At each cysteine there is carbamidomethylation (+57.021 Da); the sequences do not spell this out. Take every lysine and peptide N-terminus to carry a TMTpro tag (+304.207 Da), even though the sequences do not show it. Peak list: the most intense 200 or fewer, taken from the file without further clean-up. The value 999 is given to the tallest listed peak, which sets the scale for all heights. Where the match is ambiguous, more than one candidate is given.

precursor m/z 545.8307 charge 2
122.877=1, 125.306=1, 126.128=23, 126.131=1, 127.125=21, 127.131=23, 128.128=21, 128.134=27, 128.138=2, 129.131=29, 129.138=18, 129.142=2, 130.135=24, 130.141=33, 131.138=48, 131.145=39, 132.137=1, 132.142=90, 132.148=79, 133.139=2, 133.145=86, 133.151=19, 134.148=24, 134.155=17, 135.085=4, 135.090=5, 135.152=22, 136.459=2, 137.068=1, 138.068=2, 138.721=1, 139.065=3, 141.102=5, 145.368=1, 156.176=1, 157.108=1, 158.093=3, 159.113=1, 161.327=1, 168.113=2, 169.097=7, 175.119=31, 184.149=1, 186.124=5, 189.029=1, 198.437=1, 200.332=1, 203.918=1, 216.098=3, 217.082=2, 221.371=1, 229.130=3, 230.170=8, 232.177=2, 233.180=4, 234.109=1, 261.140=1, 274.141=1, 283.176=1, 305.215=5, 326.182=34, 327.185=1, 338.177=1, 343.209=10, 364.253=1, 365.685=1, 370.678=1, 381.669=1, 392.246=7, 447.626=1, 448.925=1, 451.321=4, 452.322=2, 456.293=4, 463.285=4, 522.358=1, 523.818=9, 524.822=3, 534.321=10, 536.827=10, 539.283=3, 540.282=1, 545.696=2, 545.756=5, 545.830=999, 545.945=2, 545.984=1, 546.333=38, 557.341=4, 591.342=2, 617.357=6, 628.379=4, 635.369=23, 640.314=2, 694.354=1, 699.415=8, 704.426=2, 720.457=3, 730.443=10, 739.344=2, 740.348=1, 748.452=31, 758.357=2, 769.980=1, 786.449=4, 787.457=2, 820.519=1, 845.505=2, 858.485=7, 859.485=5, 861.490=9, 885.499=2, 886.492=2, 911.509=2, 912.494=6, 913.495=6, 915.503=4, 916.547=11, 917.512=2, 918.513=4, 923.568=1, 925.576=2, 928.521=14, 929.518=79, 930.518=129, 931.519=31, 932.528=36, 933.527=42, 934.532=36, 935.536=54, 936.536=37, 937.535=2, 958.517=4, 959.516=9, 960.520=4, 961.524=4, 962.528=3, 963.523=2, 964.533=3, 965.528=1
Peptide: SAATLPAR
ID confidence: firm
Monoisotopic mass: 1089.6467 Da
Precursor mass error: +0.1 ppm
Share of listed intensity explained: 74%
Cleavages seen: 7 of 7
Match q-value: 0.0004
From protein: Spectrin beta chain, non-erythrocytic 1 (Sptbn1, Q62261)
Protein positions: 2183-2190
Species: Mus musculus
Specificity: one end was not made by the enzyme
Identified fragments: 545.830 precursor^2, 132.142 reporter, 133.145 reporter, 132.148 reporter, 131.138 reporter, 131.145 reporter, 546.333 precursor^2+i, 326.182 y3-NH3, 130.141 reporter, 748.452 b5, 175.119 y1, 129.131 reporter, 128.134 reporter, 134.148 reporter, 130.135 reporter, 126.128 reporter, 127.131 reporter, 635.369 b4, 135.152 reporter, 128.128 reporter, 127.125 reporter, 133.151 reporter, 129.138 reporter, 134.155 reporter, 916.547 b7, 730.443 b5-H2O, 343.209 y3, 536.827 precursor-H2O^2, 534.321 b3, 699.415 y7, 392.246 b1, 617.357 b4-H2O, 305.215 intact tag, 456.293 y4, 628.379 y6, 463.285 b2, 557.341 y5, 229.130 y2-NH3, 158.093 y1-NH3, 720.457 a5, 845.505 b6, 129.142 reporter, 133.139 reporter, 128.138 reporter, 126.131 reporter, 132.137 reporter, 157.108 y1-H2O, 364.253 a1, 327.185 y3-NH3+i

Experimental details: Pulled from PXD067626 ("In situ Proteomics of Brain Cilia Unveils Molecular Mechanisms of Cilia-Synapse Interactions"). The sample derives from Mus musculus. Sample conditions: extract: streptavidin-enriched biotinylated proteins; fraction: fraction 6. Cleavage enzyme: trypsin. Fragmentation type: HCD.